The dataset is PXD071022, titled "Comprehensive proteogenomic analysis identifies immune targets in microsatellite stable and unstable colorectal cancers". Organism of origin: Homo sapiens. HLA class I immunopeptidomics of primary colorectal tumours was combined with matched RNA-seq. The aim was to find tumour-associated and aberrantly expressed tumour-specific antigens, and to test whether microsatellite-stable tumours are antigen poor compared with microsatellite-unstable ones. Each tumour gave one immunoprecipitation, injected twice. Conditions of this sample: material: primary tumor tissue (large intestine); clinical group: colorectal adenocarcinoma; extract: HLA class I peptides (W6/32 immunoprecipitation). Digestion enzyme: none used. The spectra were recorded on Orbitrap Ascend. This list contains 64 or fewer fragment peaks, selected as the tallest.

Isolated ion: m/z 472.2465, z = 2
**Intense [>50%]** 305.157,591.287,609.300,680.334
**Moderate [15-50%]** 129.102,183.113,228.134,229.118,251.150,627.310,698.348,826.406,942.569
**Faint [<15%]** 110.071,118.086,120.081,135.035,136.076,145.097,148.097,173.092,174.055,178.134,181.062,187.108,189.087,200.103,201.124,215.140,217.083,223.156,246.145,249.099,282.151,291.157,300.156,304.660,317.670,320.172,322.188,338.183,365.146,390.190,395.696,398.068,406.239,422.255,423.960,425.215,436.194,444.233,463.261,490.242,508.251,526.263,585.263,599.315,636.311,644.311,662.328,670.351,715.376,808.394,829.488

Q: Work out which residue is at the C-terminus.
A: That is valine (V).

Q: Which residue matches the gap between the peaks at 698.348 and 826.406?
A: The peaks are 128.058 apart, matching glutamine (Q) with residue mass 128.059.

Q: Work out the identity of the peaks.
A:
ion	m/z
y1	118.086
y2	246.145
b2	251.150
b3	338.183
b4	425.215
b5	526.263
b6	627.310
b7	698.348
b8	826.406
y2-H2O	228.134
y2-NH3	229.118
y3-NH3	300.156
b3-H2O	320.172
b5-H2O	508.251
b6-H2O	609.300
b6-H2O++	305.157
b7-H2O	680.334
b8-H2O	808.394
a2	223.156
a6	599.315
a7	670.351
internal TA-CO	145.097
internal TA	173.092
internal LS-H2O	183.113
internal ST	189.087
internal AQ	200.103
internal LS	201.124
H immonium	110.071

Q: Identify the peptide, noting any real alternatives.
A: HLSSTTAQV - 0.99

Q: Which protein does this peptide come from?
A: T-cell immunoreceptor with Ig and ITIM domains (TIGIT, Q495A1), residues 46 to 54.

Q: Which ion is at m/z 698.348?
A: The signal at m/z 698.348 is annotated b7: the first 7 residues (HLSSTTA), charge 1+.

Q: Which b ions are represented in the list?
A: b2, b3, b4, b5, b6, b7 and b8.